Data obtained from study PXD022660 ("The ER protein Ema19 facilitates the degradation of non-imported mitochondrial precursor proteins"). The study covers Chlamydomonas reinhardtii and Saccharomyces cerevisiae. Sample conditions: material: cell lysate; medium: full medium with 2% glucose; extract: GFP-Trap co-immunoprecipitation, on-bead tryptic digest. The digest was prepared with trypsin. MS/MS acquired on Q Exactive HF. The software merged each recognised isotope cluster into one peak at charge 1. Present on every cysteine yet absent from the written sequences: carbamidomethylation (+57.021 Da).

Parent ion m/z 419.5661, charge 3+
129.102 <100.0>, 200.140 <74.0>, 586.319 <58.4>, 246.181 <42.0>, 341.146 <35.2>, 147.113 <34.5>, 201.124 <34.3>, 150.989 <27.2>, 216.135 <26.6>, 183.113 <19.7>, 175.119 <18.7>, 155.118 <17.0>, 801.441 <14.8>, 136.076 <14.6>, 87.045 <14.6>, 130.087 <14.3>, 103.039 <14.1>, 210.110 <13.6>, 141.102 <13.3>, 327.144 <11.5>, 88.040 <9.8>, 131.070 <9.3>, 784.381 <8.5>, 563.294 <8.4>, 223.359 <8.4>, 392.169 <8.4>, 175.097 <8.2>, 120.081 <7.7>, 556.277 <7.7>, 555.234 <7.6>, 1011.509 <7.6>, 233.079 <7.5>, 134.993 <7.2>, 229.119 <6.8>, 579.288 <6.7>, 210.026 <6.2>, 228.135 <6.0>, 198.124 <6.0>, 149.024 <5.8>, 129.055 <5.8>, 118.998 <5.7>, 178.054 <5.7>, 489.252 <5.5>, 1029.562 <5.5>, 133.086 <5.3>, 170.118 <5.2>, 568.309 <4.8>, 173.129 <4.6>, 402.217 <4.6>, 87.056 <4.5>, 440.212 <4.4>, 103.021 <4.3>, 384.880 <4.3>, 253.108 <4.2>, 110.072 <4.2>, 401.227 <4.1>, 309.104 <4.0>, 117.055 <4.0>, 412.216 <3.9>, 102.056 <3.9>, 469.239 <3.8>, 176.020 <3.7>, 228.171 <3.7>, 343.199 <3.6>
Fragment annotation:
| m/z | ion |
|---|---|
| 147.113 | y1 |
| 246.181 | y2 |
| 586.319 | y6 |
| 801.441 | y8 |
| 401.227 | y8++ |
| 1029.562 | y10 |
| 228.135 | b2 |
| 1011.509 | b10 |
| 129.102 | y1-H2O |
| 130.087 | y1-NH3 |
| 228.171 | y2-H2O |
| 343.199 | y3-H2O |
| 568.309 | y6-H2O |
| 87.056 | a1 |
| 200.140 | a2 |
| 341.146 | internal-PGAD |
| 440.212 | internal-PGADV |
| 88.040 | imm. D |
Suggested sequence: NIDISKPGADVK
Assignment confidence: 90%
Other candidates: none in contention
Modified residues: none
Calculated mass: 1255.6772 Da
Precursor mass error: -0.6 ppm
Backbone bonds with an ion: 5 of 11
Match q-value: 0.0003
From protein: ERAD-associated E3 ubiquitin-protein ligase DOA10 (SSM4, P40318)
Residues: 78-89
Precursor neutral mass: 1255.676 Da
Residues whose order the peaks leave open: N1-I2, D3-I4, S5-K6, P7-D10